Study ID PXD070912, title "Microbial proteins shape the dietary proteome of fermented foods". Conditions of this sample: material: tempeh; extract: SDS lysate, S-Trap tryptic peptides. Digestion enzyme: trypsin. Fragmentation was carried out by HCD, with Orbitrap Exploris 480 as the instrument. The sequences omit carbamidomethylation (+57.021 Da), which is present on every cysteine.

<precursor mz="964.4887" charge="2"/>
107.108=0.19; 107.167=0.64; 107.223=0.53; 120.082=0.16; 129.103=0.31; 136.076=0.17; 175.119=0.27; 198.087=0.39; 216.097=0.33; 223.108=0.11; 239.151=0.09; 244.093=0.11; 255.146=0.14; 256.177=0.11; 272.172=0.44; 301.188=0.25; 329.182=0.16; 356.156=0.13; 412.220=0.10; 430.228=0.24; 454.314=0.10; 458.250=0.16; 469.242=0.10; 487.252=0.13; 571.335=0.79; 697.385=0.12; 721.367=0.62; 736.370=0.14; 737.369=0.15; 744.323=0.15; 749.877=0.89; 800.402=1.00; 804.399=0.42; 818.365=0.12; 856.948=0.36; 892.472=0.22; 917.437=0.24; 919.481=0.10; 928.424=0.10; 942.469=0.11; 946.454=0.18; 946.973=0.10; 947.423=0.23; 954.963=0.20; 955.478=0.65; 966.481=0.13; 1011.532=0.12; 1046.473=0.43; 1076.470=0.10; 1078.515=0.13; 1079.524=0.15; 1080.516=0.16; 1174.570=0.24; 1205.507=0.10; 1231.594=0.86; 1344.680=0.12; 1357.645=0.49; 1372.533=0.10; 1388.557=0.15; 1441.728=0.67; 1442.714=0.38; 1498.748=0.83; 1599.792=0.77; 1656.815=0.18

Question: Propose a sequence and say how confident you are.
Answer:
  GSAITGPIGKECADLWPR 0.99

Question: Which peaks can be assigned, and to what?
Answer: 175.12 y1+; 272.17 y2+; 458.25 y3+; 571.34 y4+; 917.44 y7+; 1046.47 y8+; 1174.57 y9+; 1231.59 y10+; 1344.68 y11+; 1441.73 y12+; 721.37 y12++; 1498.75 y13+; 749.88 y13++; 1599.79 y14+; 800.40 y14++; 856.95 y15++; 892.47 y16++; 216.10 b3+; 329.18 b4+; 430.23 b5+; 487.25 b6+; 697.39 b8+; 1357.65 b14+; 1656.82 b16+; 255.15 y2-NH3+; 198.09 b3-H2O+; 412.22 b5-H2O+; 469.24 b6-H2O+; 301.19 a4+; 955.48 prec-H2O++

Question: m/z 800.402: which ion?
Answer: Identity of m/z 800.402: y14++ - the last 14 residues (TGPIGKECADLWPR), charge 2+.